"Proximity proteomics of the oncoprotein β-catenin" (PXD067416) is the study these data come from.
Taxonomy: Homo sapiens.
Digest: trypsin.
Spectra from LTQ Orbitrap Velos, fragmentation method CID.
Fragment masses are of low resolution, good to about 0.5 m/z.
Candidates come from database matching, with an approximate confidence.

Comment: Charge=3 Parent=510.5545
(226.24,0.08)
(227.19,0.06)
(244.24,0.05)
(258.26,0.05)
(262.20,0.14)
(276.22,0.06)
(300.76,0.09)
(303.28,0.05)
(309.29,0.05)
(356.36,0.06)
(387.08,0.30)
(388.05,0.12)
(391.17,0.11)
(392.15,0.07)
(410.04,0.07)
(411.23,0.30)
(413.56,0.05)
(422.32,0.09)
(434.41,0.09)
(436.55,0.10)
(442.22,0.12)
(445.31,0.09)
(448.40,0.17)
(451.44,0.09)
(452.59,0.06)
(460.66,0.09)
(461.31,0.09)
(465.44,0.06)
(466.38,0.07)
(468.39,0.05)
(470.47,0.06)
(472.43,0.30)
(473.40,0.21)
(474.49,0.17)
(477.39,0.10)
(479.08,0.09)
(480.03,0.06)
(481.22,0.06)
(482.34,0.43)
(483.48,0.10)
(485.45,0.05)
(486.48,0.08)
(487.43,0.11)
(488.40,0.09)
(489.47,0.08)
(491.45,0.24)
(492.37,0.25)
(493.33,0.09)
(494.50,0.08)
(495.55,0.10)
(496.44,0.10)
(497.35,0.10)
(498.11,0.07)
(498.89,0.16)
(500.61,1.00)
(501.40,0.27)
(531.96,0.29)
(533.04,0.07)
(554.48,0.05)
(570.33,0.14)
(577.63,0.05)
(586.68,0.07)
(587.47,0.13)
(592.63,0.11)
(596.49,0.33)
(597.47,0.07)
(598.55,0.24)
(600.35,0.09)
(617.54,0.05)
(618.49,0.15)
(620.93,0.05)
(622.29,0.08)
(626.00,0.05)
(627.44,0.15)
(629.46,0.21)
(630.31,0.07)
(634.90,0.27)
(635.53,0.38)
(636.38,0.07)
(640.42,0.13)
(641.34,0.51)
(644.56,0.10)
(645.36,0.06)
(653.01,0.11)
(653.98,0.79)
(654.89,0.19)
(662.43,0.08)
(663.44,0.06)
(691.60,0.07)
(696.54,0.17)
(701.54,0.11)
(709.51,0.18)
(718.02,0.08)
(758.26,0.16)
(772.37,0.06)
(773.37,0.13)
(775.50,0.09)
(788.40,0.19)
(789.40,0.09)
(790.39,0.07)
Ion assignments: 500.61 (b4); 482.34 (b4-H2O); 635.53 (y5); 387.08 (y6++); 634.90 (b10++); 629.46 (b5); 448.40 (b7++); 262.20 (y2); 570.33 (b9++); 391.17 (y3); 483.48 (b4-H2O 13C); 451.44 (y7++); 636.38 (y5 13C); 630.31 (b5 13C); 772.37 (y6)
Ranking:
1. DRVEEEHEDESR: 98%
Molecular formula: C59H92N20O28
Mass error: +1.7 ppm
Neutral mass: 1528.642 Da